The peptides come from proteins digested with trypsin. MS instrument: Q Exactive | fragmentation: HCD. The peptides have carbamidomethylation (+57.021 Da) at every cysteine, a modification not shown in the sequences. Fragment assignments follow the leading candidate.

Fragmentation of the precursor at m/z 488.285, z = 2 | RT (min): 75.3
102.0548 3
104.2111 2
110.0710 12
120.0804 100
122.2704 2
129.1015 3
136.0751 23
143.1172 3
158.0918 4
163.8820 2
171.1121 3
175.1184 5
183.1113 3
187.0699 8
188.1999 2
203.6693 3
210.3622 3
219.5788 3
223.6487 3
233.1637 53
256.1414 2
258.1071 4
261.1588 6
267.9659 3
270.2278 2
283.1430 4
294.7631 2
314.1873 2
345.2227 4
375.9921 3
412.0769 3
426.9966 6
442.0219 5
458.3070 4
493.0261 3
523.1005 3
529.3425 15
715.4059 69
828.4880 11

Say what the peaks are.
175.1184 y1 +R
345.2227 y3 +GL
458.3070 y4 +L
529.3425 y5 +A
715.4059 y7 +GE
828.4880 y8 +L
261.1588 b2 +FL
158.0918 y1-NH3
233.1637 a2
143.1172 internal-LG-CO
171.1121 internal-LG
187.0699 internal-GE
258.1071 internal-GEA
102.0548 Imm-E
120.0804 Imm-F

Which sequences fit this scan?
FLGEALGLR, almost certain

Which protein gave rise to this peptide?
Trifunctional enzyme subunit alpha, mitochondrial (Bm2467, A0A0H5S3R4), residues 601 to 609.

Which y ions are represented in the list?
y1, y3, y4, y5, y7 and y8.

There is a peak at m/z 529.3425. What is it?
For m/z 529.3425, the assignment is y5: the last 5 residues (ALGLR), charge 1+.